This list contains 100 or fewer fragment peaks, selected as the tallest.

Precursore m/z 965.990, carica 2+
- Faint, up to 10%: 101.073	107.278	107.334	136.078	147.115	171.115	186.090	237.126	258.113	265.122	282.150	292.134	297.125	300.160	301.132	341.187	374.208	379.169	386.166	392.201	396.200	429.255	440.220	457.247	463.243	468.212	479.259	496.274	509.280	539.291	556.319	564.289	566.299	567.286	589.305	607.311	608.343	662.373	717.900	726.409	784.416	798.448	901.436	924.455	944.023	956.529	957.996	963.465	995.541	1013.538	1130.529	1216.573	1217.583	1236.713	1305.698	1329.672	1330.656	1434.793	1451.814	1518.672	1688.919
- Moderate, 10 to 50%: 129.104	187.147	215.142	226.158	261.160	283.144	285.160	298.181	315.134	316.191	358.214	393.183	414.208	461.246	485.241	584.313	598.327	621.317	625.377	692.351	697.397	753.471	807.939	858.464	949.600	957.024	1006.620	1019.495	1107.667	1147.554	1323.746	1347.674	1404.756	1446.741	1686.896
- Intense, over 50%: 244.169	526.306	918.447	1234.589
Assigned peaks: 147.12 -> y1 | 261.16 -> y2 | 392.20 -> y3 | 463.24 -> y4 | 564.29 -> y5 | 621.32 -> y6 | 692.35 -> y7 | 918.45 -> y9 | 1019.50 -> y10 | 1147.55 -> y11 | 1234.59 -> y12 | 1347.67 -> y13 | 1446.74 -> y14 | 171.12 -> b2 | 300.16 -> b3 | 485.24 -> b5 | 584.31 -> b6 | 697.40 -> b7 | 1013.54 -> b10 | 129.10 -> y1-H2O | 1130.53 -> y11-NH3 | 1216.57 -> y12-H2O | 1329.67 -> y13-H2O | 1330.66 -> y13-NH3 | 282.15 -> b3-H2O | 468.21 -> b5-NH3 | 566.30 -> b6-H2O | 567.29 -> b6-NH3 | 457.25 -> a5 | 556.32 -> a6 | 258.11 -> internal AEG | 285.16 -> internal GQV | 297.13 -> internal EGQ-H2O | 315.13 -> internal EGQ | 101.07 -> immonium Q | 1217.58 -> y12-H2O 13C
Candidates, best first:
1. VAEGQVISQTPEAGTAMNK (confidence 99%)
Mods: none
Chemical formula: C80H135N23O30S
Share of listed intensity explained: 40%
Bonds covered: 15 of 18
Measured neutral mass: 1929.965 Da
Residues the ladder does not order: V1-A2, G4-Q5, P11-E12
Probably mixed in: TITYQSETGPVKVPANPK/2 at m/z 965.53, with 215.14 -> b2 | 244.17 -> y2 | 316.19 -> b3 | 358.21 -> y3 | 429.26 -> y4 | 479.26 -> b4 | 526.31 -> y5 | 625.38 -> y6 | 753.47 -> y7 | 949.60 -> y9 | 1006.62 -> y10 | 1107.67 -> y11 | 1236.71 -> y12 | 1323.75 -> y13 | 1404.76 -> b13 | 1686.90 -> b16

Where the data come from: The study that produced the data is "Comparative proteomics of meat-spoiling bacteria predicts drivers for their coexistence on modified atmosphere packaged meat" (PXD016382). Protein cleavage by trypsin. Instrument: Q Exactive HF-X; fragmentation: HCD.